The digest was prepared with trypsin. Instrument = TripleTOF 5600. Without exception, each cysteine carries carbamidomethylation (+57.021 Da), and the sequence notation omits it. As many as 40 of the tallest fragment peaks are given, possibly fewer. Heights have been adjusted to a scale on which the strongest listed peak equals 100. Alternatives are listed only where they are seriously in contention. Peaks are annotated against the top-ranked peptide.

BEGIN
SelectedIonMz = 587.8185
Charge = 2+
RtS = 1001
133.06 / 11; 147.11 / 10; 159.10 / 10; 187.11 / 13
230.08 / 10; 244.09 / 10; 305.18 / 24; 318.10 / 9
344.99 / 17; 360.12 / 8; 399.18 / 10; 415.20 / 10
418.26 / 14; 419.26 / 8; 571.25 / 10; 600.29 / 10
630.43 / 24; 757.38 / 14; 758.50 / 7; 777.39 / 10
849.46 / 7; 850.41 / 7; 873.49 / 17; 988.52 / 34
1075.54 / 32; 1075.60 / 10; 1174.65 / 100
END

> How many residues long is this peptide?
The peptide is 11 residues long.

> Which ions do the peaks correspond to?
y3 at 305.18, y4 at 418.26, y6 at 630.43, b7 at 757.38, y8 at 873.49, y9 at 988.52, y10 at 1075.54

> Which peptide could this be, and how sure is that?
VSDDQIVLSAK
How sure: high

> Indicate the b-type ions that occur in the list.
b7.

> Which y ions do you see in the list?
y3, y4, y6, y8, y9 and y10.